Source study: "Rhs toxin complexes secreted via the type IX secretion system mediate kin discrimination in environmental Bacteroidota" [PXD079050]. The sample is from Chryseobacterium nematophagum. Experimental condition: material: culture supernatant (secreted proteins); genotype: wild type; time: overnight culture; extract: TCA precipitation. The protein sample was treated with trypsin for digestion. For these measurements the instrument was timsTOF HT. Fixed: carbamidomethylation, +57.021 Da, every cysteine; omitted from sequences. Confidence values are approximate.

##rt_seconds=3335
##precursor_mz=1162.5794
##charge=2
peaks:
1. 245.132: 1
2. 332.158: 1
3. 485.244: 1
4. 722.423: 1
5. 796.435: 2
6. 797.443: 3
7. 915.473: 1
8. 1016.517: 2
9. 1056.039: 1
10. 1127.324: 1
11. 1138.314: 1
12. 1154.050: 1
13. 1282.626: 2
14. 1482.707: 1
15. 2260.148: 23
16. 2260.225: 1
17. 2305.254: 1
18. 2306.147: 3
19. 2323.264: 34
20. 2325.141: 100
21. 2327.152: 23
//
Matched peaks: {"485.244": "y3 +FYR", "796.435": "y6 +PTI", "1016.517": "y8 +GY", "1282.626": "y10 +HE", "915.473": "y15++", "332.158": "b3 +M[Oxidation]LA", "1154.050": "precursor-NH3++"}
Hits:
#1 M[Oxidation]LAYAYILSHEGYPTIFYR, probability 90%
Chemical formula: C111H158N24O29S
Monoisotopic mass: 2323.1347 Da
Precursor error: +4.1 ppm
Share of listed intensity explained: 5%
Backbone bonds with an ion: 6 of 18
Observed mass: 2323.144 Da
Stretches of unproven order: M1-A3, A5-S9, H10-E11, G12-Y13, P14-I16, F17-R19